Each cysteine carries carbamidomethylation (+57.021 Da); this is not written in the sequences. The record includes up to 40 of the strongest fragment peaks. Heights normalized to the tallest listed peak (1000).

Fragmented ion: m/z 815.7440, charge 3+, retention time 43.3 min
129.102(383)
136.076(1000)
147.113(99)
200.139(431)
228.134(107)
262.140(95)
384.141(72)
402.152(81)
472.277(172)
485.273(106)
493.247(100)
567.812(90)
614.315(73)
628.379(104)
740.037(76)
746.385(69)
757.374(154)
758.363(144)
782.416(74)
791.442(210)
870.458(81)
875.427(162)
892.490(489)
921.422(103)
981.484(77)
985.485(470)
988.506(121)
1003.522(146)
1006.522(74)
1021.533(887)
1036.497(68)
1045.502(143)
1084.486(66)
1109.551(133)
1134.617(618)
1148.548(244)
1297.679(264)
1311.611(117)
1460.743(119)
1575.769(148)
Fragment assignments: 147.113 = y1 +K | 262.140 = y2 +D | 472.277 = y4 +PL | 628.379 = y5 +R | 791.442 = y6 +Y | 892.490 = y7 +T | 1021.533 = y8 +E | 1134.617 = y9 +I | 567.812 = y9(2+) | 1297.679 = y10 +Y | 1460.743 = y11 +Y | 1575.769 = y12 +D | 1045.502 = y16(2+) | 1109.551 = y17(2+) +K | 740.037 = y17(3+) | 228.134 = b2 +NL | 485.273 = b4 +KE | 614.315 = b5 +E | 757.374 = b6 +E(me) | 870.458 = b7 +I | 985.485 = b8 +D | 493.247 = b8(2+) | 1148.548 = b9 +Y | 1311.611 = b10 +Y | 129.102 = y1-18 | 1003.522 = y8-18 | 1036.497 = y16-18(2+) | 200.139 = a2 | 384.141 = internal EEE(me)-18 | 402.152 = internal EEE(me) | 136.076 = imm. Y
Candidate sequences: {"NLKEEE(me)IDYYIETYRPLDK": "80%", "NLKEE(me)EIDYYIETYRPLDK": "5%"}
Too few site-determining ions to place the modification firmly.
Protein: dTTP/UTP pyrophosphatase (maf, A0A2A6EKM1)
Protein's organism: Prevotella intermedia

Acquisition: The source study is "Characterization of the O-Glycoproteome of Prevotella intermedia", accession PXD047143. The sample was taken from Prevotella intermedia ATCC 25611 = DSM 20706. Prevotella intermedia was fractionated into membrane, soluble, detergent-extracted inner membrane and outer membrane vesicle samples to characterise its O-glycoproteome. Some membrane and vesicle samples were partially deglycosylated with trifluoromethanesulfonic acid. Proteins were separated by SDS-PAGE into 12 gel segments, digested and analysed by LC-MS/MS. Conditions of this sample: strain: ATCC 25611. Cleaved with trypsin. Acquisition: HCD on Orbitrap Fusion Lumos.